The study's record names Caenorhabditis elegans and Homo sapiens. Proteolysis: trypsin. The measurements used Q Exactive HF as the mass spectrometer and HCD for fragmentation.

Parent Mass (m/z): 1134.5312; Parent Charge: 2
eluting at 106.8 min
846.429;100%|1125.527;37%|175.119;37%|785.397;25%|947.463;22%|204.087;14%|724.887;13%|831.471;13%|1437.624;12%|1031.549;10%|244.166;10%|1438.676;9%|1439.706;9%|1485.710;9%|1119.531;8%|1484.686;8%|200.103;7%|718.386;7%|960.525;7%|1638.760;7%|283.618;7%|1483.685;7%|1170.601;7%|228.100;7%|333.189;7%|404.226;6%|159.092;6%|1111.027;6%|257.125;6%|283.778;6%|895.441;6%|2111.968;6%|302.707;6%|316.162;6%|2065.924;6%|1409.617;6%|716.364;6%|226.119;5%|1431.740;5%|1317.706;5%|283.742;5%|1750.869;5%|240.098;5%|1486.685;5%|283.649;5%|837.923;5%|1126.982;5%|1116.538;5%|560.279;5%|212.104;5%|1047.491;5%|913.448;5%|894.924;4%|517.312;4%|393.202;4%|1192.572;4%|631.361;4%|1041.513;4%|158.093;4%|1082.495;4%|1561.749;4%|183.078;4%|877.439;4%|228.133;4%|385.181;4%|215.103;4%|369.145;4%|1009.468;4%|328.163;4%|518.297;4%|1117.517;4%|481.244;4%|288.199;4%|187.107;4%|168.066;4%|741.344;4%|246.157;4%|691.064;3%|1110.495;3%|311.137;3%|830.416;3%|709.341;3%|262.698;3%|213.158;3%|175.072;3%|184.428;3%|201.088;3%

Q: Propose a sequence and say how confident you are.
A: SSAESDNENFRAELSNIASAR (confident, 99%)

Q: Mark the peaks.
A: 158.093 (y1-NH3), 175.072 (b2), 175.119 (y1), 183.078 (int(AE-H2O)), 201.088 (int(AE)), 228.100 (b3-H2O), 228.133 (int(NI)), 246.157 (y2), 316.162 (y3-NH3), 333.189 (y3), 404.226 (y4), 517.312 (y5), 631.361 (y6), 718.386 (y7), 724.887 (y13(2+)), 831.471 (y8), 837.923 (y15-NH3(2+)), 846.429 (y15(2+)), 947.463 (y17(2+)), 1031.549 (y10), 1082.495 (y20-NH3(2+)), 1125.527 (prec-H2O(2+)), 1317.706 (y12-NH3), 1431.740 (y13-NH3)

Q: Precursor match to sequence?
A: The mass error is +2.8 ppm, as the calculated m/z is 1134.5280.

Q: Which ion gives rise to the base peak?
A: m/z 846.429 represents y15(2+), namely the last 15 residues (NENFRAELSNIASAR), charge 2+.